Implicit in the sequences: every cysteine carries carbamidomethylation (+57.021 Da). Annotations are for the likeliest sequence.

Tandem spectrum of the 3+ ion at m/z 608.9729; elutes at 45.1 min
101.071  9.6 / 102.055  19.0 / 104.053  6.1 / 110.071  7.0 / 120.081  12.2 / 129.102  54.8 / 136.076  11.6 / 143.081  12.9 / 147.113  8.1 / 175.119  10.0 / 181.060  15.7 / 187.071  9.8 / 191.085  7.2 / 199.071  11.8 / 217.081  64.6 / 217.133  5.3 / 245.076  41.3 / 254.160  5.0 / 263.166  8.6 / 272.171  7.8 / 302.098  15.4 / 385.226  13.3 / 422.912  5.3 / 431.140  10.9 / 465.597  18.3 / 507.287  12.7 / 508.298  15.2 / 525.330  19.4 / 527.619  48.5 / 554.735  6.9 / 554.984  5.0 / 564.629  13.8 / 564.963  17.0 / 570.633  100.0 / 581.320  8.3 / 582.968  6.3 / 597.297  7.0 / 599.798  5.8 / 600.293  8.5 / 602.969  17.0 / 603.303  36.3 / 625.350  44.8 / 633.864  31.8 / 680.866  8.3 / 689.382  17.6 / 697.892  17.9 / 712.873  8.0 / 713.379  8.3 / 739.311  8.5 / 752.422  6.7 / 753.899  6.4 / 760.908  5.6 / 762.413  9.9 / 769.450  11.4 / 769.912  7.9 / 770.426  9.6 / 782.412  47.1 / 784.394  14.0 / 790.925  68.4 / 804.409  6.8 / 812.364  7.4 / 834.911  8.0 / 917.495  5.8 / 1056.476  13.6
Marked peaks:
Imm-Q 101.071
Imm-E 102.055
Imm-F 120.081
y1 175.119
internal EG 187.071
a2 217.081
b2 245.076
y2-H2O 254.160
y4++ 263.166
y2 272.171
b3 302.098
y6++ 385.226
b4 431.140
y8++ 507.287
y4-NH3 508.298
y4 525.330
y13+++ 527.619
y14+++ 570.633
precursor-H2O+++ 602.969
precursor-NH3+++ 603.303
y10-NH3++ 625.350
y10++ 633.864
y11-NH3++ 689.382
y11++ 697.892
y6-NH3 752.422
y12-NH3++ 753.899
y12++ 762.413
y6 769.450
y13-NH3++ 782.412
y13++ 790.925
b9 1056.476
Assignment: DEGEQPRPFPFPRPR
P(correct): 0.99
Close rivals: -
Molecular formula: C82H121N25O23 | Calculated mass: 1823.9067 Da | Precursor error: -5.4 ppm | Share of listed intensity explained: 69% | Bond coverage: 10 of 14 | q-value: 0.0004 | Cleavage: one end was not made by the enzyme

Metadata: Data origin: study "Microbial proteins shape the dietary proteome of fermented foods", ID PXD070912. The peptides come from proteins digested with trypsin. Run on Orbitrap Exploris 480, fragmented with HCD.